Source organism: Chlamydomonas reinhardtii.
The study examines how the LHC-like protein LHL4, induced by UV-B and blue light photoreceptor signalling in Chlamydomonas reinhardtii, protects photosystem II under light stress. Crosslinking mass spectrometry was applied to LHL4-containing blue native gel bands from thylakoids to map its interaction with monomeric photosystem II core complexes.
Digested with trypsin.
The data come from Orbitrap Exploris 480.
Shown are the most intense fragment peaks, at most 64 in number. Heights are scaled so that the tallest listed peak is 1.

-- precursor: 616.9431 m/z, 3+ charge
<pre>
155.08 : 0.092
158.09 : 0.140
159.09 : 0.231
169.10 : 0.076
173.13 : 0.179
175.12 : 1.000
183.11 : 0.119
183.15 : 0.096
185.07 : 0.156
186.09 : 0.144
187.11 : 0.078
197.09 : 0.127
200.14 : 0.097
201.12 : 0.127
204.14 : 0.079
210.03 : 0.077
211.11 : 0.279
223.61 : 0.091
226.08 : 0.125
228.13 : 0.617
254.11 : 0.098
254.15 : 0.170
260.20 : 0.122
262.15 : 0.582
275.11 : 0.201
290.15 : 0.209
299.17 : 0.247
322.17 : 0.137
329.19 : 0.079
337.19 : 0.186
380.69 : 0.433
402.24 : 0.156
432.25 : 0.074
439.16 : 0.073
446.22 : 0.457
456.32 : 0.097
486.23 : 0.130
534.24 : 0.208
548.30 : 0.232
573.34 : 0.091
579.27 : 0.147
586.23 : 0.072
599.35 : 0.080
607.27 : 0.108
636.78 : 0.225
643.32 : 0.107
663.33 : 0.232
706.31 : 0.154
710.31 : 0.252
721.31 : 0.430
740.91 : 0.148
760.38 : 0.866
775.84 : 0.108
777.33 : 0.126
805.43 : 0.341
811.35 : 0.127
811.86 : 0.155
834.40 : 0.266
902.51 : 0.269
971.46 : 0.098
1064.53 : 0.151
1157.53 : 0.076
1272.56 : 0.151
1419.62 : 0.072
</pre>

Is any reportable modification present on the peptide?
Yes, the following: deamidation on N6.

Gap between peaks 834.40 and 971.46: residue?
Spacing 137.06 -> histidine (H), residue mass 137.06.

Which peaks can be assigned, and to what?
{"y_1 +R": 175.12, "y_2 +D": 290.15, "y_5 +STE": 607.27, "y_6 +N": 721.31, "y_7 +I": 834.40, "y_8 +H": 971.46, "y_8++": 486.23, "y_10 +GE": 1157.53, "y_10++": 579.27, "y_11 +N(+0.98)": 1272.56, "y_11++": 636.78, "y_12 +F": 1419.62, "y_12++": 710.31, "y_13++ +M": 775.84, "y_14++ +A": 811.35, "b_2 +IN": 228.13, "b_3 +A": 299.17, "y_1-NH3": 158.09, "b_2-NH3": 211.11, "a_2": 200.14, "internal N(+0.98)GEH": 439.16, "y_14++ iso1": 811.86}

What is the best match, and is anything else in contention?
INAMFN(+0.98)GEHINSTEDR
ID confidence: firm

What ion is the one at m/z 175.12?
The peak at m/z 175.12 is the ion y_1, which here means the last residue (R), charge 1+.

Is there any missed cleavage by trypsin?
No missed sites.